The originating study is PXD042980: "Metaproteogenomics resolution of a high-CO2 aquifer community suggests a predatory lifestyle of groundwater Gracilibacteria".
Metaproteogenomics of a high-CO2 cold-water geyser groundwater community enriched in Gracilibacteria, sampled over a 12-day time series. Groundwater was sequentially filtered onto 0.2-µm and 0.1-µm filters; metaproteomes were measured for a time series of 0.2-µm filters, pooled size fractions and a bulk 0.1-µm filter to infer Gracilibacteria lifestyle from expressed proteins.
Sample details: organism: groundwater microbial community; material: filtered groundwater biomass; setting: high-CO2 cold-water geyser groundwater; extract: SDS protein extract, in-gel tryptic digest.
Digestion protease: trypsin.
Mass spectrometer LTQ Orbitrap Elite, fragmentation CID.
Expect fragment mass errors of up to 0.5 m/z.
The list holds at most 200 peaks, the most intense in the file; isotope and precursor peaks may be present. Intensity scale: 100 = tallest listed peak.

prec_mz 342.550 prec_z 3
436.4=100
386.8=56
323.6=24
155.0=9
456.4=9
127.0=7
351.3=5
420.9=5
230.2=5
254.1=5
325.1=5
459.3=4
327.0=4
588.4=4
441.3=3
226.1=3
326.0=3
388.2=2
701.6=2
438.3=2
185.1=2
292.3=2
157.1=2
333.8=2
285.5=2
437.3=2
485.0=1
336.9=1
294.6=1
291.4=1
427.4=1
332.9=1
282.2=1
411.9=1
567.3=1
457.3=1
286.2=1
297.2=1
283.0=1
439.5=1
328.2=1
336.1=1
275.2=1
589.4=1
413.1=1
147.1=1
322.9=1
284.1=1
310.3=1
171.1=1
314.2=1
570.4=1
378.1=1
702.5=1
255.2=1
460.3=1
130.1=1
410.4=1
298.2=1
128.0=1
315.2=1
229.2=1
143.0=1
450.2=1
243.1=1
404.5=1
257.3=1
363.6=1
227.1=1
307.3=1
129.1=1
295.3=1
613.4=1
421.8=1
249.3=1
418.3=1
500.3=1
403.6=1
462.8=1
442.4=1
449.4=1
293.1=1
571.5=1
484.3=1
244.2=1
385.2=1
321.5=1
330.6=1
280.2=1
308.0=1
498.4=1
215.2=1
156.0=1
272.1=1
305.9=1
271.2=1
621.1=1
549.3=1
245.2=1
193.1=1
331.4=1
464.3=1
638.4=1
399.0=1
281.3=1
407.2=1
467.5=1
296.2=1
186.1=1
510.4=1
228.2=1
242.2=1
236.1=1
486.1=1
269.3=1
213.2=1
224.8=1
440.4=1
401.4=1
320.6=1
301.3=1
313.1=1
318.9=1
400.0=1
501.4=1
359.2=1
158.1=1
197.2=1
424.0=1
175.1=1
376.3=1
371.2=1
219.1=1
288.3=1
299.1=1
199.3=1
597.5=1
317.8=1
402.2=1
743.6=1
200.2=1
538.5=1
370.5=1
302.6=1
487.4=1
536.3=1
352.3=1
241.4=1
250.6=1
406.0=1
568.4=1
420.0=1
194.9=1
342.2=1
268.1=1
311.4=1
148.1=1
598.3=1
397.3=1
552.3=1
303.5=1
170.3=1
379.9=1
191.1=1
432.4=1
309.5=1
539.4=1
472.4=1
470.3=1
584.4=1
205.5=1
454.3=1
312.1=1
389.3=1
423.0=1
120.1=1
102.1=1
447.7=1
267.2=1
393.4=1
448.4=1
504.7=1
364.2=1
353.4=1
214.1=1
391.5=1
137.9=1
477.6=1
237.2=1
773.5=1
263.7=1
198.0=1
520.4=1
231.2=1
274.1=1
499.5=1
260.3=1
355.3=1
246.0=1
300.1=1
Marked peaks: a(2) = 127.0 | b(2) = 155.0 | a(3) = 226.1 | y(4)²⁺ = 230.2 | b(3) = 254.1 | y(9)³⁺ = 323.6 | b(4) = 325.1 | y(6)²⁺ = 351.3 | y(7)²⁺ = 386.8 | y(3) = 388.2 | y(3) 13C = 389.3 | y(8)²⁺ = 436.4 | y(4)-H2O = 441.3 | y(4)-H2O 13C = 442.4 | y(4) = 459.3 | y(4) 13C = 460.3 | y(5) = 588.4 | y(5) 13C = 589.4
Putative peptide: GPVAIEAIKK - near certain
Mods: none
Formula: C47H84N12O13
Bond coverage: 7 of 9
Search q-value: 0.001
Observed mass: 1024.628 Da
Residues whose order the peaks leave open: I8-K10